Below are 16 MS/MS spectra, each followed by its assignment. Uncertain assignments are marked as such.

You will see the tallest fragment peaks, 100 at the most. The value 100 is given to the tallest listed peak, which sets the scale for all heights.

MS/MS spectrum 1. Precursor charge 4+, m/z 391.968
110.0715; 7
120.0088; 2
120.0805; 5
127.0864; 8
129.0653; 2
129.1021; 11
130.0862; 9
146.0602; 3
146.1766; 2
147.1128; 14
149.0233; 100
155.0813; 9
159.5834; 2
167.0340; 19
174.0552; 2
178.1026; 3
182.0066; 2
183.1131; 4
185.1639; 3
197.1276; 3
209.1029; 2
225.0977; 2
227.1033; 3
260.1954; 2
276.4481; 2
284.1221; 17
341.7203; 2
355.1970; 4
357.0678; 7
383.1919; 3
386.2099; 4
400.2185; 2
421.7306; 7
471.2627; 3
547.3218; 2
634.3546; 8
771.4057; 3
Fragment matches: 147.11 [y1 +K], 260.20 [y2 +L], 547.32 [y4 +PW[Trp->Kynurenin]], 634.35 [y5 +S], 771.41 [y6 +H], 386.21 [y6(2+)], 421.73 [y7(2+) +A], 471.26 [y8(2+) +V], 155.08 [b2 +GP], 284.12 [b3 +E], 383.19 [b4 +V], 129.10 [y1-H2O], 130.09 [y1-NH3], 127.09 [a2], 355.20 [a4], 110.07 [imm(H)]
Candidate peptides:
1. GPEVQLVAHSPW[Trp->Kynurenin]LK	0.85
Modifications: oxidation to kynurenine on W12 | Calculated mass: 1563.8409 Da | Matched intensity: 39%

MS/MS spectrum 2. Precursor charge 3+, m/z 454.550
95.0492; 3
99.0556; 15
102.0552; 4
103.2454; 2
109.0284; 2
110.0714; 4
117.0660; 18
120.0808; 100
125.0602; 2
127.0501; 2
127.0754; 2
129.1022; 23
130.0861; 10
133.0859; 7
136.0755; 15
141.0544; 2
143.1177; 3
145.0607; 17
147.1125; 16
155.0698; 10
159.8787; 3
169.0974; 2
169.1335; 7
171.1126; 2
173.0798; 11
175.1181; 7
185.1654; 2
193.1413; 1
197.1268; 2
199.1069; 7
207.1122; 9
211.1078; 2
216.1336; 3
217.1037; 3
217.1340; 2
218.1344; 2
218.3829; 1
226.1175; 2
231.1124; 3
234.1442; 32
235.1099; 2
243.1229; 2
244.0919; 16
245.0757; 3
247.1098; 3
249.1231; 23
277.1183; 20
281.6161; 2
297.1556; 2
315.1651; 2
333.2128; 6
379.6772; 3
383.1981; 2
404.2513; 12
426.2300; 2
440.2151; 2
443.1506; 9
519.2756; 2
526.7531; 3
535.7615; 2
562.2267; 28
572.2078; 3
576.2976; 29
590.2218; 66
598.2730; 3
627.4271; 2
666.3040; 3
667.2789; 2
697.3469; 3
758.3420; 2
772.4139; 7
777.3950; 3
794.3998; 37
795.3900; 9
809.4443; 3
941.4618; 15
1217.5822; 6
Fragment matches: 147.11 [y1 +K], 234.14 [y2 +S], 333.21 [y3 +V], 404.25 [y4 +A], 519.28 [y5 +D], 576.30 [y6 +G], 772.41 [y8 +PV], 535.76 [y10(2+) +E[Cation:Na]F], 1217.58 [y11 +F], 145.06 [b2 +GS], 443.15 [b4 +FE[Cation:Na]], 590.22 [b5 +F], 129.10 [y1-H2O], 130.09 [y1-NH3], 216.13 [y2-H2O], 526.75 [y10-H2O(2+)], 127.05 [b2-H2O], 572.21 [b5-H2O], 117.07 [a2], 562.23 [a5], 143.12 [int AV-CO], 169.13 [int PV-CO], 171.11 [int AV], 197.13 [int PV], 244.09 [int GDA], 440.22 [int PVGDA], 120.08 [imm(F)]
Candidate peptides:
1. GSFEFPVGDAVSK and a sodium ion in place of a proton (+21.982 Da), position not fixed by the fragments	0.90

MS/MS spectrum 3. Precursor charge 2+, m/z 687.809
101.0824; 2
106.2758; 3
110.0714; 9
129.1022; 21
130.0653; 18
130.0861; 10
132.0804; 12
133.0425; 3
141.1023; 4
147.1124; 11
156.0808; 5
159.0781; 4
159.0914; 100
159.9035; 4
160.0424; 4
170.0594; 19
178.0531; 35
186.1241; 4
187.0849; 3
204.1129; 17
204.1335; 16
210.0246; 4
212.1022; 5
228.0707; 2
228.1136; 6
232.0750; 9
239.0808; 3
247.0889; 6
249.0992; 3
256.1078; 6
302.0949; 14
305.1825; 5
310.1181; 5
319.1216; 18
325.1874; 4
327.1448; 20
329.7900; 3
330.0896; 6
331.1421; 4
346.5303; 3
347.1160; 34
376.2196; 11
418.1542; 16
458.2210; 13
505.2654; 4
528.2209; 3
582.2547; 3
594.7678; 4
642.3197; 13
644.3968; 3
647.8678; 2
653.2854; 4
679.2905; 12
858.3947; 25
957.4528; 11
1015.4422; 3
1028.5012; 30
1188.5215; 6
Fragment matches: -
Candidate peptides: no peptide assigned

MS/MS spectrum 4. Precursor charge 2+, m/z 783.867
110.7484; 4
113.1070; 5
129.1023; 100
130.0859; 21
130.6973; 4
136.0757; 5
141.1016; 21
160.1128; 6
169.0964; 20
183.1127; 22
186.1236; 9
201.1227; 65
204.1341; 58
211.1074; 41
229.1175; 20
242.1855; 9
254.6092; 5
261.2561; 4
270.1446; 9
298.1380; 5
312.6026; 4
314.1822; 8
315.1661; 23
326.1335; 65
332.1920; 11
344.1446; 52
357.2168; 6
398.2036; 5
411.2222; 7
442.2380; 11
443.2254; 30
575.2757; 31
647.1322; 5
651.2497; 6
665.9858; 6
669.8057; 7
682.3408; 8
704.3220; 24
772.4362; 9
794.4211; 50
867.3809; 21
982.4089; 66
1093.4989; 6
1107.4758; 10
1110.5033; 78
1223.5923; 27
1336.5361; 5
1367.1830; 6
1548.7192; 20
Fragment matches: -
Candidate peptides: none found

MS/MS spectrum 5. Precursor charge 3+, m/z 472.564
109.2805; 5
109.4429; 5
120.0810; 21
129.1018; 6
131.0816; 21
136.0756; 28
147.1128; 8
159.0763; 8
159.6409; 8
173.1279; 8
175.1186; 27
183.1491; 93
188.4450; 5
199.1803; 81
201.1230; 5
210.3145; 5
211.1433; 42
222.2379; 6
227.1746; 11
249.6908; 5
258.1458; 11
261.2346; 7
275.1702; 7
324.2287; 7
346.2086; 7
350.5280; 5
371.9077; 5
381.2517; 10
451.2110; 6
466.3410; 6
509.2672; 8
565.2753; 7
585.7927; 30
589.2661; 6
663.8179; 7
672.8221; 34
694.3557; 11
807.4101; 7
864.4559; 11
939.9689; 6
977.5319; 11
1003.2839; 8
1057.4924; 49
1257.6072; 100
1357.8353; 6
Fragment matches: 175.12 [y1 +R], 565.28 [y4 +FQD], 1057.49 [y8], 585.79 [y9(2+) +I], 1257.61 [y10 +S], 672.82 [y11(2+) +S], 159.08 [b2 +AS], 663.82 [y11-H2O(2+)], 131.08 [a2], 173.13 [int SI-CO], 199.18 [int II-CO], 201.12 [int SI], 227.17 [int II], 120.08 [imm(F)]
Candidate peptides:
1. ASSIIDELFQDR plus a sodium ion in place of a proton (+21.982 Da), site not determined	0.90

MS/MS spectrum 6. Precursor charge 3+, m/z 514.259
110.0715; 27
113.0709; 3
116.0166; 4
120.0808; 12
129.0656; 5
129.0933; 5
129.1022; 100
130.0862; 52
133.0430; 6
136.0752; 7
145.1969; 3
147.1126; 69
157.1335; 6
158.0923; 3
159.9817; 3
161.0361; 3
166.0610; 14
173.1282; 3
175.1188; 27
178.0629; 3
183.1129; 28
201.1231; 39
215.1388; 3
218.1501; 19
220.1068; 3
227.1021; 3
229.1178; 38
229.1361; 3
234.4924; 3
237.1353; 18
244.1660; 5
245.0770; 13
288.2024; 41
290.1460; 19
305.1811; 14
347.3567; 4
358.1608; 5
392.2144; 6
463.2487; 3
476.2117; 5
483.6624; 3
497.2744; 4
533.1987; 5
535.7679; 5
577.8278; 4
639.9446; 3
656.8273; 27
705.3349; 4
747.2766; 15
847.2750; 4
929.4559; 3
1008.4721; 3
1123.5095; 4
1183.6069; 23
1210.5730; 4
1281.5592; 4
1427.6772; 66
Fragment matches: 147.11 [y1 +K], 218.15 [y2 +A], 305.18 [y3 +S], 392.21 [y4 +S], 463.25 [y5 +A], 535.77 [y10(2+)], 1183.61 [y11 +L], 656.83 [y12(2+) +E], 1427.68 [y13 +D], 229.12 [b2 +LD], 358.16 [b3 +E], 129.10 [y1-H2O], 130.09 [y1-NH3], 705.33 [y13-H2O(2+)], 201.12 [a2], 245.08 [int DE]
Candidate peptides:
1. LDELRDEGKASSAK + a sodium ion in place of a proton (+21.982 Da) (site open)	0.90

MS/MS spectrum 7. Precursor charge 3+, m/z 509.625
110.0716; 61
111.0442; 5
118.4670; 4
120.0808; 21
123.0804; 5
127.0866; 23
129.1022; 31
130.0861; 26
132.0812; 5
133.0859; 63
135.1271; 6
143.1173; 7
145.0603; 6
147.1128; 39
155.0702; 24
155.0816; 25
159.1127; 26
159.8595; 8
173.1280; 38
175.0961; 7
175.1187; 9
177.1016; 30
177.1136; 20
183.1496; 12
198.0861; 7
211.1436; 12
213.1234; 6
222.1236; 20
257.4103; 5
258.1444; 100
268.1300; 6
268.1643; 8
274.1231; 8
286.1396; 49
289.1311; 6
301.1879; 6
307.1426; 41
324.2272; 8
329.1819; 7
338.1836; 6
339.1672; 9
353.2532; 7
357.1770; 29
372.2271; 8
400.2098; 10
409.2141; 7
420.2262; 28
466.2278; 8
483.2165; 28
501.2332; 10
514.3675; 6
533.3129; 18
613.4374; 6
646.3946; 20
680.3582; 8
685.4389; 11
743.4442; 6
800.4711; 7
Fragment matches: 147.11 [y1 +K], 307.14 [y2 +C[Carbamidomethyl]], 420.23 [y3 +I], 533.31 [y4 +I], 646.39 [y5 +L], 743.44 [y6 +P], 372.23 [y6(2+)], 800.47 [y7 +G], 286.14 [b2 +[Carbamidomethyl]-DI], 357.18 [b3 +A], 501.23 [b5 +SG], 129.10 [y1-H2O], 130.09 [y1-NH3], 289.13 [y2-H2O], 268.13 [b2-H2O], 339.17 [b3-H2O], 483.22 [b5-H2O], 145.06 [a1], 258.14 [a2], 329.18 [a3], 127.09 [int GP-CO], 155.08 [int GP], 183.15 [int PL-CO], 211.14 [int PL], 268.16 [int IGP], 274.12 [int IC[Carbamidomethyl]], 324.23 [int PLI]
Candidate peptides:
1. [Carbamidomethyl]-DIASGLIGPLIIC[Carbamidomethyl]K	0.65
2. D[Carbamidomethyl]IASGLIGPLIIC[Carbamidomethyl]K	0.10

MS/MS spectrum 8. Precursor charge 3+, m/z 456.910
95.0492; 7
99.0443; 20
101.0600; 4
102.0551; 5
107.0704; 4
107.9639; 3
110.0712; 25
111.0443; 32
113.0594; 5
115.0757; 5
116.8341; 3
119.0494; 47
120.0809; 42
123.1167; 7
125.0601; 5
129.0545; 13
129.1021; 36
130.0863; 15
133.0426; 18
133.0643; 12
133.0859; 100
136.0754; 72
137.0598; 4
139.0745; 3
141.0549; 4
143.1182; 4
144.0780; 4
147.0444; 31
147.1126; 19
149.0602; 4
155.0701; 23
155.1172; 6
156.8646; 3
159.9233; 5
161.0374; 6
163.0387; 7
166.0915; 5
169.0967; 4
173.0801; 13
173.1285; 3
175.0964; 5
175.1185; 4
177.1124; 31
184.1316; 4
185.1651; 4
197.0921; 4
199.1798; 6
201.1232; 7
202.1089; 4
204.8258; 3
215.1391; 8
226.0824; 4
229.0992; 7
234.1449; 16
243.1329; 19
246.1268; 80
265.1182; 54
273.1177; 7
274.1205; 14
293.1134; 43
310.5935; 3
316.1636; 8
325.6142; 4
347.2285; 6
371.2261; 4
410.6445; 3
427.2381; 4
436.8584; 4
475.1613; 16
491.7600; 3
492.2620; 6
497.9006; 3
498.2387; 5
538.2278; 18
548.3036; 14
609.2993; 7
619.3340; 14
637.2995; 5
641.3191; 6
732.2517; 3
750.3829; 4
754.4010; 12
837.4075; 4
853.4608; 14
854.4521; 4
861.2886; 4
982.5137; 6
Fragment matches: 147.11 [y1 +K], 234.14 [y2 +S], 347.23 [y3 +L], 619.33 [y6 +SNA], 982.51 [y9 +E[Cation:Na]VL], 491.76 [y9(2+)], 548.30 [y10(2+) +I], 274.12 [b2 +C[Carbamidomethyl]I], 538.23 [b4 +IE[Cation:Na]], 637.30 [b5 +V], 750.38 [b6 +L], 837.41 [b7 +S], 129.10 [y1-H2O], 130.09 [y1-NH3], 201.12 [y4-NH3(2+)], 133.04 [a1], 246.13 [a2], 609.30 [a5], 273.12 [int SNA]
Candidate peptides:
1. C[Carbamidomethyl]IIEVLSNALSK, carrying a sodium ion in place of a proton (+21.982 Da) at an undetermined site	0.90

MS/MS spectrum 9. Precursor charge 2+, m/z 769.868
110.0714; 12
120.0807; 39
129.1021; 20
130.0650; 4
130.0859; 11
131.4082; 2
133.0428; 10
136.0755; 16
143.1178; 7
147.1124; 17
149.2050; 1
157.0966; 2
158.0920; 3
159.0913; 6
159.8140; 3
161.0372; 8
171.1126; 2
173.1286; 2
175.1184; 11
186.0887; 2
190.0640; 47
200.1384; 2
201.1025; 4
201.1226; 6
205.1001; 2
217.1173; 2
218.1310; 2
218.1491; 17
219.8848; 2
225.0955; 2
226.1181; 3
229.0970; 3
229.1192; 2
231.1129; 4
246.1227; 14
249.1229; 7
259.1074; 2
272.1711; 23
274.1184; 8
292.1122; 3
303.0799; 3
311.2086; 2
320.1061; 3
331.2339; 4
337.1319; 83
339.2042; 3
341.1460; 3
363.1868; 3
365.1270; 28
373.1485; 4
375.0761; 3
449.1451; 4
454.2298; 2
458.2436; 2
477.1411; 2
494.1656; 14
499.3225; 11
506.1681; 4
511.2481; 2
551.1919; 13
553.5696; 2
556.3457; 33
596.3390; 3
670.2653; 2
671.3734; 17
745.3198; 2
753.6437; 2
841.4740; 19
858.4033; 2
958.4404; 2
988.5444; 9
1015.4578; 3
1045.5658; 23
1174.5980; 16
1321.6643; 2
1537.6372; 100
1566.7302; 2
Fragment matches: 147.11 [y1 +K], 218.15 [y2 +A], 331.23 [y3 +I], 499.32 [y5 +PA], 556.35 [y6 +G], 671.37 [y7 +D], 841.47 [y9 +GI], 988.54 [y10 +F], 1045.57 [y11 +G], 1174.60 [y12 +E], 1321.66 [y13 +F], 365.13 [b2 +[Carbamidomethyl]-C[Carbamidomethyl]F], 494.17 [b3 +E], 551.19 [b4 +G], 129.10 [y1-H2O], 130.09 [y1-NH3], 200.14 [y2-H2O], 201.12 [y2-NH3], 190.06 [a1], 337.13 [a2], 143.12 [int GI-CO], 171.11 [int GI], 226.12 [int GPA], 229.12 [int ID], 339.20 [int GPAI], 341.15 [int DGPA], 120.08 [imm(F)], 133.04 [imm(C(cam))]
Candidate peptides:
1. [Carbamidomethyl]-C[Carbamidomethyl]FEGFGIDGPAIAK	0.70

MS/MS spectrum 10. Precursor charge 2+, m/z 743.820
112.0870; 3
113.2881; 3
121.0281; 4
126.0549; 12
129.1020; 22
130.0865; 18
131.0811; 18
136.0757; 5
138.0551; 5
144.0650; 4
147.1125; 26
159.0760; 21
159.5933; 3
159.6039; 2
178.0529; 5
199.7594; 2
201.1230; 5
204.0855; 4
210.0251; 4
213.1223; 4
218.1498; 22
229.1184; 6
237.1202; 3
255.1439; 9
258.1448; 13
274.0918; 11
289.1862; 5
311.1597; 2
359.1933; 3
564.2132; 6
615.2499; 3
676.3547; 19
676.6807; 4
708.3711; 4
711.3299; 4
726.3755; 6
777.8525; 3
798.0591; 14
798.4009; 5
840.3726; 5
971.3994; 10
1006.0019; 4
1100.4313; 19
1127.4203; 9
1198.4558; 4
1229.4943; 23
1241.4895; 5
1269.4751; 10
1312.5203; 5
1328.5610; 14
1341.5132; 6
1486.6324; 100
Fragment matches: 147.11 [y1 +K], 218.15 [y2 +A], 289.19 [y3 +A], 711.33 [y7], 840.37 [y8 +E], 971.40 [y9 +M], 1229.49 [y11 +EE], 615.25 [y11(2+)], 1328.56 [y12 +V], 159.08 [b2 +SA], 258.14 [b3 +V], 1127.42 [b10], 1198.46 [b11 +A], 1269.48 [b12 +A], 129.10 [y1-H2O], 130.09 [y1-NH3], 201.12 [y2-NH3], 131.08 [a2], 1241.49 [a12], 1486.63 [prec], 229.12 [int VE]
Candidate peptides:
1. SAVEEMEAEEAAAK with a sodium ion in place of a proton (+21.982 Da) (unlocalised)	0.90

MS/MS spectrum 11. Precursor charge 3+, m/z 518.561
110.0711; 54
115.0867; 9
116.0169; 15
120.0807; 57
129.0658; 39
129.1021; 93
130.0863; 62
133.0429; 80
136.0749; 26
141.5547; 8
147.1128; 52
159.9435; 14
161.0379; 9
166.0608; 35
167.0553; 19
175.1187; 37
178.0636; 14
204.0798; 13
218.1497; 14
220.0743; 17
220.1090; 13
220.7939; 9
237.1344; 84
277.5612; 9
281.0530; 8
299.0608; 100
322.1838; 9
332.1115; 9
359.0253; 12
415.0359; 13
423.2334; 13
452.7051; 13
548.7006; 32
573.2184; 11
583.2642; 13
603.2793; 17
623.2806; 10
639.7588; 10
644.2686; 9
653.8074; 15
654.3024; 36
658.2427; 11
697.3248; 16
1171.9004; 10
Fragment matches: 175.12 [y1 +R], 322.18 [y2 +F], 423.23 [y3 +T], 583.26 [y4 +C[Carbamidomethyl]], 654.30 [y5 +A], 603.28 [y10(2+)], 653.81 [y11(2+) +T], 697.32 [y12(2+) +S], 133.04 [a1], 220.07 [a2], 120.08 [imm(F)]
Candidate peptides:
1. C[Carbamidomethyl]STSSLLEAC[Carbamidomethyl]TFR plus a sodium ion in place of a proton (+21.982 Da), site not determined	0.90

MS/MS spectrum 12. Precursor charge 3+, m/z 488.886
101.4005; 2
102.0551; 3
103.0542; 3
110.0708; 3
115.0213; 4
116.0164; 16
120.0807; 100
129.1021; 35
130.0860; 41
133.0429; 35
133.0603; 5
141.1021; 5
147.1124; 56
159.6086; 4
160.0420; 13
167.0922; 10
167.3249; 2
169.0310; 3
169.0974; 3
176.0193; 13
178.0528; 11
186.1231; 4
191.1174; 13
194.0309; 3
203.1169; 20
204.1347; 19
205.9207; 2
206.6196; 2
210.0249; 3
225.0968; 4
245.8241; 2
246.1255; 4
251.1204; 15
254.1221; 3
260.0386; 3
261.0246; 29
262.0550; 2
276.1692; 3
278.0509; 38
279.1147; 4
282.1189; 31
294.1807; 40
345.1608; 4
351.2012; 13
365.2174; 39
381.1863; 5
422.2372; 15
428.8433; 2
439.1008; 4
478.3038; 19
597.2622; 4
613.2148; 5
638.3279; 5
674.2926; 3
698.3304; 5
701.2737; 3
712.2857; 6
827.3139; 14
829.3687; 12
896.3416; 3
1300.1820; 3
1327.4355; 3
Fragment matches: 147.11 [y1 +K], 294.18 [y2 +F], 365.22 [y3 +A], 478.30 [y4 +L], 638.33 [y5 +C[Carbamidomethyl]], 381.19 [b3 +VSH[Carbamidomethyl]], 597.26 [b5 +SE], 712.29 [b6 +D], 827.31 [b7 +D], 129.10 [y1-H2O], 130.09 [y1-NH3], 276.17 [y2-H2O], 169.10 [b2-H2O], 254.12 [int SH[Carbamidomethyl]-CO], 282.12 [int SH[Carbamidomethyl]], 345.16 [int C[Carbamidomethyl]LA], 102.06 [imm(E)], 110.07 [imm(H)], 120.08 [imm(F)], 133.04 [imm(C(cam))]
Candidate peptides:
1. VSH[Carbamidomethyl]SEDDC[Carbamidomethyl]LAFK	0.45
2. [Carbamidomethyl]-VSHSEDDC[Carbamidomethyl]LAFK	0.30

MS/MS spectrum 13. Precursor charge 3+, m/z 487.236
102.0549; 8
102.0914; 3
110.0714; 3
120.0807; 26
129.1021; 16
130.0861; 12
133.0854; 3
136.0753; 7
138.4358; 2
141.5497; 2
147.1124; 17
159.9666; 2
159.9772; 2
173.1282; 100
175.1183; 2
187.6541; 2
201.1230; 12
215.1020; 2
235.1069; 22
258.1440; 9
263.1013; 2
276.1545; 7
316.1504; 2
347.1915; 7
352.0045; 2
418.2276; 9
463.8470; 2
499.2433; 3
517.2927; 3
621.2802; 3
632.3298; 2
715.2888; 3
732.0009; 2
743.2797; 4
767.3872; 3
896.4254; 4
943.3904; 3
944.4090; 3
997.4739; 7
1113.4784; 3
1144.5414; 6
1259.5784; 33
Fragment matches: 147.11 [y1 +K], 276.15 [y2 +E], 347.19 [y3 +A], 418.23 [y4 +A], 517.29 [y5 +V], 632.33 [y6 +D], 896.43 [y8 +E[Cation:Na]L], 997.47 [y9 +T], 499.24 [y9(2+)], 1144.54 [y10 +F], 1259.58 [y11 +D], 201.12 [b2 +SL], 316.15 [b3 +D], 715.29 [b6 +FTE[Cation:Na]], 943.39 [b8 +LD], 129.10 [y1-H2O], 130.09 [y1-NH3], 258.14 [y2-H2O], 621.28 [y11-H2O(2+)], 173.13 [a2], 215.10 [int DV], 235.11 [int DF-CO], 263.10 [int DF], 102.05 [imm(E)], 120.08 [imm(F)]
Candidate peptides:
1. SLDFTELDVAAEK with a sodium ion in place of a proton (+21.982 Da) (unlocalised)	0.90

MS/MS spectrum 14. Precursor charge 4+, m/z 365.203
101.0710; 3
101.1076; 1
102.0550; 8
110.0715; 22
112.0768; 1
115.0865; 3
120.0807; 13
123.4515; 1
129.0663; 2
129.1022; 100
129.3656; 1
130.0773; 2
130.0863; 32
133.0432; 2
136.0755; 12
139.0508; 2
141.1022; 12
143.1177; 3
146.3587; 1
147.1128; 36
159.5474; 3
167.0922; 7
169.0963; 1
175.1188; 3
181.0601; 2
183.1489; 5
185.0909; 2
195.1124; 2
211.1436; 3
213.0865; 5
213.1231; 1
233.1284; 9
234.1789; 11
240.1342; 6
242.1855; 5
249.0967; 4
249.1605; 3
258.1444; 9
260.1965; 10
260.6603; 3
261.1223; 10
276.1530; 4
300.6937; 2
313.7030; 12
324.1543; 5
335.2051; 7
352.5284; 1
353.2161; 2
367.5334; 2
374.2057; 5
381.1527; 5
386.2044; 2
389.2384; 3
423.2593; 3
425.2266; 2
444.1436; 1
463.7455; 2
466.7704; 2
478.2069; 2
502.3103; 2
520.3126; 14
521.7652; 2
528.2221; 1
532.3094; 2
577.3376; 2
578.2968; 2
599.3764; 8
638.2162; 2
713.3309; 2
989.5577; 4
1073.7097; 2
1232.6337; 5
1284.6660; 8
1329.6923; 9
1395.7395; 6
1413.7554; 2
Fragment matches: 147.11 [y1 +K], 260.20 [y2 +L], 423.26 [y3 +Y], 520.31 [y4 +P], 260.66 [y4(2+)], 353.22 [y5(2+) +K[Carbamidomethyl]], 989.56 [y7 +HF], 1232.63 [y9 +DQ], 1329.69 [y10 +P], 129.10 [y1-H2O], 130.09 [y1-NH3], 242.19 [y2-H2O], 324.15 [b3-NH3], 101.11 [a1], 374.21 [int PYL], 381.15 [int DQH], 478.21 [int PDQH], 528.22 [int DQHF], 101.07 [imm(Q)], 110.07 [imm(H)], 120.08 [imm(F)], 136.08 [imm(Y)]
Candidate peptides:
1. KPDQHFK[Carbamidomethyl]PYLK	0.50
2. KPDQH[Carbamidomethyl]FKPYLK	0.20

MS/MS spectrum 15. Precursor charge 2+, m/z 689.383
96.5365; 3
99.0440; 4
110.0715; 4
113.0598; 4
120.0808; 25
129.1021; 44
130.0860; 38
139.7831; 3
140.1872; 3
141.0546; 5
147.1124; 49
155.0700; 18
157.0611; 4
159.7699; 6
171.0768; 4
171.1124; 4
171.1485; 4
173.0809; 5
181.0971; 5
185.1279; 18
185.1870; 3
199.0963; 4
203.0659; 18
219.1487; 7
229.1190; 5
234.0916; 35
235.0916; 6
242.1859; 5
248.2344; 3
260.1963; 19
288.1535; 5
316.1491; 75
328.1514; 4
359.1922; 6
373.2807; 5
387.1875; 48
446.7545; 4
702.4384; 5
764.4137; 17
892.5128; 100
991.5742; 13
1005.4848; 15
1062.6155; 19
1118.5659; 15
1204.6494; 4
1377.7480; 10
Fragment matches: 147.11 [y1 +K], 260.20 [y2 +L], 373.28 [y3 +L], 892.51 [y8], 446.75 [y8(2+)], 991.57 [y9 +V], 1062.62 [y10 +A], 203.07 [b2 +SD], 316.15 [b3 +L], 387.19 [b4 +A], 1005.48 [b10], 1118.57 [b11 +L], 129.10 [y1-H2O], 130.09 [y1-NH3], 242.19 [y2-H2O], 288.15 [a3], 359.19 [a4], 171.11 [int AV], 185.13 [int LA], 229.12 [int DL]
Candidate peptides:
1. SDLAVPSELALLK plus a sodium ion in place of a proton (+21.982 Da), site not determined	0.90

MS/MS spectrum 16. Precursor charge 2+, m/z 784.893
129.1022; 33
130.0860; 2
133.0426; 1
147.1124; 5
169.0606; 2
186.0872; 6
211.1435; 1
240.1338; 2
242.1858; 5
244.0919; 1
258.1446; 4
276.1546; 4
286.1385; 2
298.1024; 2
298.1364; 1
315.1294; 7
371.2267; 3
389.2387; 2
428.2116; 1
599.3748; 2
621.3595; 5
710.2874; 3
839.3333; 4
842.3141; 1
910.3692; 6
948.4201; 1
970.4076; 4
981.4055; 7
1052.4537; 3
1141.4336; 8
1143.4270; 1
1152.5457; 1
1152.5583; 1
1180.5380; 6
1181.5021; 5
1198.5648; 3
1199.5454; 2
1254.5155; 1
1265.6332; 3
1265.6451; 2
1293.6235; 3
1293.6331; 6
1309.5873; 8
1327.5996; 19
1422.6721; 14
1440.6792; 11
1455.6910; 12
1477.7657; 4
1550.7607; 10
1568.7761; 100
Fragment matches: 147.11 [y1 +K], 276.15 [y2 +E], 389.24 [y3 +L], 599.37 [y5 +PL], 1198.56 [y9], 1327.60 [y10 +E], 1455.69 [y11 +K], 242.19 [b2 +LK], 371.23 [b3 +E], 842.31 [b6 +C[Carbamidomethyl]C[Carbamidomethyl]E[Cation:Na]], 970.41 [b7 +K], 1180.54 [b9 +PL], 1293.63 [b10 +L], 1422.67 [b11 +E], 129.10 [y1-H2O], 130.09 [y1-NH3], 258.14 [y2-H2O], 1309.59 [y10-H2O], 1152.55 [a9], 1265.63 [a10], 1568.78 [prec], 133.04 [imm(C(cam))]
Candidate peptides:
1. LKEC[Carbamidomethyl]C[Carbamidomethyl]EKPLLEK + a sodium ion in place of a proton (+21.982 Da) (site open)	0.90

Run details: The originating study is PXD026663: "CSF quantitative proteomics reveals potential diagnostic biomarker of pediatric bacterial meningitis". The sample comes from Homo sapiens. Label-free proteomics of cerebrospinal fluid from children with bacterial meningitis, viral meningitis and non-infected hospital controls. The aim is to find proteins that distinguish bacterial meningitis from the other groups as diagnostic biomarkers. CSF 50 ul, RapigestSF denaturation, DTT reduction, IAM alkylation, overnight trypsin digestion, desalting; nanoLC (EASY-nLC 1000) Q Exactive Plus, 120 min gradient, DDA HCD. The digesting enzyme was trypsin. The peak lists were processed by MaxQuant, which moves fragments of known charge to their 1+ m/z.